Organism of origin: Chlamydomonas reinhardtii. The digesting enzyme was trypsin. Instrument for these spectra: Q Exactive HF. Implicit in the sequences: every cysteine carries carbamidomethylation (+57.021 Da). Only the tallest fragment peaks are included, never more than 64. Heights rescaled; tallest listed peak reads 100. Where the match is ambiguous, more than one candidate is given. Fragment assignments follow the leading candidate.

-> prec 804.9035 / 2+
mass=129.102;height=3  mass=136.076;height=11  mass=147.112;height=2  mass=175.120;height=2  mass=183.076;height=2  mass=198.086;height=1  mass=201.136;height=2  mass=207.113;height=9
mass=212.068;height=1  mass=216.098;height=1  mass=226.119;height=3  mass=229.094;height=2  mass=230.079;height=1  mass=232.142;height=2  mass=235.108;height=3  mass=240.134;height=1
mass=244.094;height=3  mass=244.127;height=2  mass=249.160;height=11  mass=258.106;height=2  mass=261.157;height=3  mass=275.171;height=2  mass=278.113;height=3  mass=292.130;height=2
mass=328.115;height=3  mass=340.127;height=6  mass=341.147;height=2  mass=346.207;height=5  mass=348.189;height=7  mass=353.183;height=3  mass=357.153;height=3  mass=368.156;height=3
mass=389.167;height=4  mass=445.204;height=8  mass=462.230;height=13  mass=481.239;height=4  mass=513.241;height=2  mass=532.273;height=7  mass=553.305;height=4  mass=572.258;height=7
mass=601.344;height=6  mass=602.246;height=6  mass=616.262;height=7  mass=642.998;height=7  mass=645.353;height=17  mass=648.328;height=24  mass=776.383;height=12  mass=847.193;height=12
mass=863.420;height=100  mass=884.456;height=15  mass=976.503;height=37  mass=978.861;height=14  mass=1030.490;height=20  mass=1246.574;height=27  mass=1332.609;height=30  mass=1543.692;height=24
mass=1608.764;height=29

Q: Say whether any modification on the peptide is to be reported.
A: No, nothing to report.

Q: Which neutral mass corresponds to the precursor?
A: 1607.792 Da, where the mass equals 2 times (m/z − 1.00728).

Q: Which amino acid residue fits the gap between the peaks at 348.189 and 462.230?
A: The gap amounts to 114.041; the matching residue is asparagine (N) at residue mass 114.043.

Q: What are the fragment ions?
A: 863.42 (y8+) | 976.50 (y9+) | 648.33 (y6+) | 1030.49 (b9-H2O+) | 462.23 (y4+) | 776.38 (y7+) | 249.16 (a2+) | 136.08 (immonium Y) | 445.20 (y4-NH3+) | 348.19 (y3+) | 261.16 (y2+) | 357.15 (internal NNQ) | 129.10 (y1-H2O+) | 278.11 (internal YN) | 229.09 (internal NN) | 244.13 (y2-NH3+) | 147.11 (y1+) | 216.10 (internal SQ) | 198.09 (internal SQ-H2O)

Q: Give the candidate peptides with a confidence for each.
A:
#1 LYNNQLSQSVNSNK (very high, 99%)

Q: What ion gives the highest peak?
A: m/z 863.420 is due to y8+, that is, the last 8 residues (SQSVNSNK), charge 1+.